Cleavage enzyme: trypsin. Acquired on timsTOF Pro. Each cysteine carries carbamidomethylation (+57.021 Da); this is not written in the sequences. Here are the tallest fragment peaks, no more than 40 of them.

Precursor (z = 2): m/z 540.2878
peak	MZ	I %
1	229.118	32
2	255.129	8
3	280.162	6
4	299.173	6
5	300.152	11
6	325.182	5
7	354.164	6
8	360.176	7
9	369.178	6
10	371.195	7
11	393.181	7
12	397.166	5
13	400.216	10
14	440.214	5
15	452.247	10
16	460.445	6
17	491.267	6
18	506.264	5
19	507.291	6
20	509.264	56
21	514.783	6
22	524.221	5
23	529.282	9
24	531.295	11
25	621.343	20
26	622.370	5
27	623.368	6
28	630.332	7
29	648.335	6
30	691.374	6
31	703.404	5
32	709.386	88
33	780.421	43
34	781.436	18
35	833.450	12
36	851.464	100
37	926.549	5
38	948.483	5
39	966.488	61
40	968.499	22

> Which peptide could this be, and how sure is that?
- IDAASLGFTGK: firm

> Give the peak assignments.
229.118 = b2 | 300.152 = b3 | 371.195 = b4 | 440.214 = b5-H2O | 452.247 = y4 | 491.267 = y5-H2O | 509.264 = y5 | 531.295 = precursor-H2O^2 | 691.374 = y7-H2O | 709.386 = y7 | 780.421 = y8 | 833.450 = y9-H2O | 851.464 = y9 | 948.483 = y10-H2O | 966.488 = y10